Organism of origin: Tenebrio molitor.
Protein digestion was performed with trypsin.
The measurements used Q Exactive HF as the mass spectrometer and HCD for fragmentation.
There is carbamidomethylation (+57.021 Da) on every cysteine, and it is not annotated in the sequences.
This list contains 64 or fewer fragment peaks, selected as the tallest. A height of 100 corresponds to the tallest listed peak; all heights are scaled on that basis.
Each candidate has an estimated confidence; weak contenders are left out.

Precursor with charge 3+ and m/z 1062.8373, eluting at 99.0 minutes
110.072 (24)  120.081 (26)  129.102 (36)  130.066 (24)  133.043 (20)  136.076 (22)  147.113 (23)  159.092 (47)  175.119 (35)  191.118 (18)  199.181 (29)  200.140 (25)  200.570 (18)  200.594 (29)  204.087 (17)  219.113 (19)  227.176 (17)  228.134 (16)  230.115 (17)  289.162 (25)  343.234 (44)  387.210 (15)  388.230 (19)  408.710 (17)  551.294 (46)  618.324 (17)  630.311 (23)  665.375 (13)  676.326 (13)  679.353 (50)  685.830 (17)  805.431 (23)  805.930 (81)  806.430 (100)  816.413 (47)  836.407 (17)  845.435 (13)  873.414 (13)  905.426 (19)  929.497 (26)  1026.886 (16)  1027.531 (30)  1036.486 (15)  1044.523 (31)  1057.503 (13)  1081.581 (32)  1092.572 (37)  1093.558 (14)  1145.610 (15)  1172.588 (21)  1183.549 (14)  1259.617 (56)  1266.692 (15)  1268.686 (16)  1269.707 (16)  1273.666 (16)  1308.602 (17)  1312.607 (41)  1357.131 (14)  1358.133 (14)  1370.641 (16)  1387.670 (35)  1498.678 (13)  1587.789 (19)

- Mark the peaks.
  175.119: y1 | 289.162: y2 | 388.230: y3 | 551.294: y4 | 679.353: y5 | 816.413: y6 | 408.710: y6 2+ | 929.497: y7 | 1044.523: y8 | 1172.588: y9 | 1259.617: y10 | 630.311: y10 2+ | 1387.670: y11 | 1587.789: y13 | 1357.131: y22 2+ | 227.176: b2 | 387.210: b3 | 836.407: b7 | 1036.486: b9 | 1183.549: b10 | 1312.607: b11 | 1498.678: b12 | 1370.641: y11-NH3 | 685.830: y11-NH3 2+ | 199.181: a2 | 191.118: internal AF-CO | 219.113: internal AF | 110.072: immonium H | 120.081: immonium F | 133.043: immonium C(cam) | 136.076: immonium Y | 159.092: immonium W

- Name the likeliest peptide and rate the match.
  ILCSPHQEAFEWTSIQSQDLHQYVNR [0.99]

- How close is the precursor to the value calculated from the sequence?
  The calculated m/z is 1062.8402, so the error is -2.8 ppm.

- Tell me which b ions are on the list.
  b2, b3, b7, b9, b10, b11 and b12.